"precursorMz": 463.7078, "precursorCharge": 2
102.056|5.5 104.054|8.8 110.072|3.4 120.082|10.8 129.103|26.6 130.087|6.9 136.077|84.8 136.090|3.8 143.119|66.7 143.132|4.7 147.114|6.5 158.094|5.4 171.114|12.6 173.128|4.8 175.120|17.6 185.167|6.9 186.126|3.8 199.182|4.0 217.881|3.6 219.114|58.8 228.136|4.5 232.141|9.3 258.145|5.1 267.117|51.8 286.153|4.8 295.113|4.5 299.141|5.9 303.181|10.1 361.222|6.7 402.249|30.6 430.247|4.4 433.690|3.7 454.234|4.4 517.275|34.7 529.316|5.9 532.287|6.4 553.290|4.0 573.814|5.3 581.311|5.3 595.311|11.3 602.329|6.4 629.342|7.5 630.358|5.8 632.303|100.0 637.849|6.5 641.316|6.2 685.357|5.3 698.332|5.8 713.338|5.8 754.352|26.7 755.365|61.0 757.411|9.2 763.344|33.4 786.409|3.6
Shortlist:
1) YMDDVAGR | 99%
Formula: C38H59N11O14S
Monoisotopic mass: 925.3964 Da
Precursor error: +5.0 ppm
Explained intensity: 57%
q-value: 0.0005
Neutral mass: 925.401 Da
Identified fragments: {"104.05": "imm(M)", "136.08": "imm(Y)", "143.12": "int. VA-CO", "158.09": "y1-NH3", "171.11": "int. VA", "175.12": "y1", "228.14": "int. VAG", "232.14": "y2", "267.12": "a2", "286.15": "y3-NH3", "295.11": "b2", "303.18": "y3", "402.25": "y4", "517.28": "y5", "632.30": "y6", "763.34": "y7"}

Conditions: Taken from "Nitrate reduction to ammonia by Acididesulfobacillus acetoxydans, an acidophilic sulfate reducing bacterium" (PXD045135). Sampled organism(s): Acididesulfobacillus acetoxydans. Recorded for this sample: strain: DSM 29876; material: cells; medium: anoxic basal medium with glycerol and yeast extract; time: mid-exponential phase; treatment: nitrate as electron acceptor (20 mM nitrate). The enzyme used for digestion was trypsin. The mass spectrometer used was Orbitrap Exploris 480, with HCD as the fragmentation method.